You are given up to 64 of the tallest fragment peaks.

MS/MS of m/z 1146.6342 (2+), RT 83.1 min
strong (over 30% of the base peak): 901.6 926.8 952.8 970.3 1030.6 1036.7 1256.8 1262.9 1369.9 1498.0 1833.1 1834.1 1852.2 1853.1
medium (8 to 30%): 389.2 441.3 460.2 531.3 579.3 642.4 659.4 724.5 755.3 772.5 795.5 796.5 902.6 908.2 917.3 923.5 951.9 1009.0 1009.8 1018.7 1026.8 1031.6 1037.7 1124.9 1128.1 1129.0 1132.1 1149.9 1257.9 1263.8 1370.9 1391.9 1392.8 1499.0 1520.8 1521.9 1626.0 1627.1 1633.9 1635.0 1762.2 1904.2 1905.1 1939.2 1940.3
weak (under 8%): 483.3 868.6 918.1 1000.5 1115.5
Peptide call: [Delta:H(2)C(2)]-ITLSPEGAQLLLEEIQAALKE
Reliability: 85%
Modified residues: an acetaldehyde adduct on the N-terminus
Matched intensity: 82%
Species: Bacillus subtilis
Assignments: [(926.8, "y17++"), (1036.7, "b10+"), (1030.6, "y9+"), (1256.8, "y11+"), (1852.2, "y17+"), (901.6, "y8+"), (1833.1, "b17+"), (970.3, "y18++"), (1369.9, "y12+"), (1853.1, "y17+ isotope"), (1834.1, "b17+ isotope"), (1262.9, "b12+"), (1498.0, "y13+"), (1904.2, "b18+"), (1633.9, "b15+"), (1037.7, "b10+ isotope"), (1031.6, "y9+ isotope"), (795.5, "b8+"), (1391.9, "b13+"), (1257.9, "y11+ isotope"), (1520.8, "b14+"), (659.4, "y6+"), (772.5, "y7+"), (531.3, "y5+"), (1905.1, "b18+ isotope"), (923.5, "b9+"), (1370.9, "y12+ isotope"), (1521.9, "b14+ isotope"), (1026.8, "y19++"), (642.4, "y6-NH3+"), (1499.0, "y13+ isotope"), (1635.0, "b15+ isotope"), (1626.0, "y15+"), (389.2, "y3+"), (1263.8, "b12+ isotope"), (1939.2, "y18+"), (1627.1, "y15+ isotope"), (1392.8, "b13+ isotope"), (1762.2, "b16+"), (1940.3, "y18+ isotope"), (1018.7, "b10-H2O+"), (796.5, "b8+ isotope"), (441.3, "b4+"), (902.6, "y8+ isotope"), (724.5, "b7+")]

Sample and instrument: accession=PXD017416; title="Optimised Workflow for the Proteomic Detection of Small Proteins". Taxonomy: Bacillus subtilis subsp. subtilis str. 168. Protein digestion was performed with trypsin. Fragmentation was carried out by CID. Fragment masses are of low resolution, good to about 0.5 m/z.